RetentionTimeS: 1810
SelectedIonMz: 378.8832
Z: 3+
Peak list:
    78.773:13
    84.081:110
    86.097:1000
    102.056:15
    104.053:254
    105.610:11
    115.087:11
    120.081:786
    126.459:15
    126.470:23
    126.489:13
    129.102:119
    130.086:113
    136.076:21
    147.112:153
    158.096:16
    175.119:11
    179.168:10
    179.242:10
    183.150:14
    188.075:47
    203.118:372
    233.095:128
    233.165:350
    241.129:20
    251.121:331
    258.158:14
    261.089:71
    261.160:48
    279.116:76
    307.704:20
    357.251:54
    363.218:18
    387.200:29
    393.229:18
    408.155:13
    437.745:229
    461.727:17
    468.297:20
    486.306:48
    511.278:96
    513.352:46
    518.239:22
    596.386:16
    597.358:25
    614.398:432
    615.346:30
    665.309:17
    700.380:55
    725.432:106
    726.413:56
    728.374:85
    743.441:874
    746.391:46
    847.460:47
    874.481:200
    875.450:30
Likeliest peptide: LFMETRPLK
Confidence in the match: near certain, 99%
Also possible: n/a
Monoisotopic mass: 1133.6267 Da
Neutral mass: 1133.628 Da
What each peak is:
ion	m/z
y(1)	147.112
y(3)	357.251
y(4)	513.352
y(5)	614.398
y(5)²⁺	307.704
y(6)	743.441
y(7)	874.481
y(7)²⁺	437.745
y(8)²⁺	511.278
b(2)	261.160
b(7)	875.450
y(1)-H2O	129.102
y(1)-NH3	130.086
y(5)-H2O	596.386
y(6)-H2O	725.432
y(6)-NH3	726.413
y(6)-H2O²⁺	363.218
a(2)	233.165
int. ME-CO	233.095
int. FM-CO	251.121
int. TR	258.158
int. ME	261.089
int. FM	279.116
int. ETR	387.200
int. METR	518.239
Imm-K-NH3	84.081
Imm-L/I	86.097
Imm-E	102.056
Imm-M	104.053
Imm-F	120.081

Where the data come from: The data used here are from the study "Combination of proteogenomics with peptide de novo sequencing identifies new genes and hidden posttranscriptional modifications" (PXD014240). The sample derives from Sordaria macrospora. Sample details: strain: R19027 (wild type); genotype: wild type; genome: PRJNA391581; material: mycelium; time: 7 days; medium: BMM liquid medium; method: trypsin digestion, pH 8. Digestion: trypsin.